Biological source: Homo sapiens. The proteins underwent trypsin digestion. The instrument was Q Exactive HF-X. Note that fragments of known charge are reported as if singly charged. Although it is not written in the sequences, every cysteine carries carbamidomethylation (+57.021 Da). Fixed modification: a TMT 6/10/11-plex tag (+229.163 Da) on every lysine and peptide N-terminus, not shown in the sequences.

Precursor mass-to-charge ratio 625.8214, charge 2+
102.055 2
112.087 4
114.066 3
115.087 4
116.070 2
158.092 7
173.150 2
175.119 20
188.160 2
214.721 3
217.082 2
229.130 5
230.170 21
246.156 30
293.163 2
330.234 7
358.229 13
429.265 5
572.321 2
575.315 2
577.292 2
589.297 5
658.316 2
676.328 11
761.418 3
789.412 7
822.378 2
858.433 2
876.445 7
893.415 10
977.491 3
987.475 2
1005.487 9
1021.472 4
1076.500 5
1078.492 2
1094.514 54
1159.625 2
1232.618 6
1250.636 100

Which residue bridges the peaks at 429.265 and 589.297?
A residue mass of 160.031, that of cysteine (C) with carbamidomethylation, matches the observed gap of 160.032.

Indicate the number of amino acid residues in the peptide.
9 residues long.

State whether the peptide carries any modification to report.
No modification to report.

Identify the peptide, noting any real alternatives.
QACSISEAR, probability 0.99

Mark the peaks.
y1	175.119
y2	246.156
y5	575.315
y7	822.378
y8	893.415
b1	358.229
b2	429.265
b3	589.297
b4	676.328
b5	789.412
b6	876.445
b7	1005.487
y1-NH3	158.092
y2-NH3	229.130
b4-H2O	658.316
b6-H2O	858.433
b7-H2O	987.475
a1	330.234
a5	761.418
a7	977.491
prec	1250.636
imm. E	102.055
imm. R-NH3	112.087
tag ion	230.170

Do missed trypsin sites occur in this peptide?
No site was missed.

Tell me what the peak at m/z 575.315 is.
The signal at m/z 575.315 is annotated y5: the last 5 residues (ISEAR), charge 1+.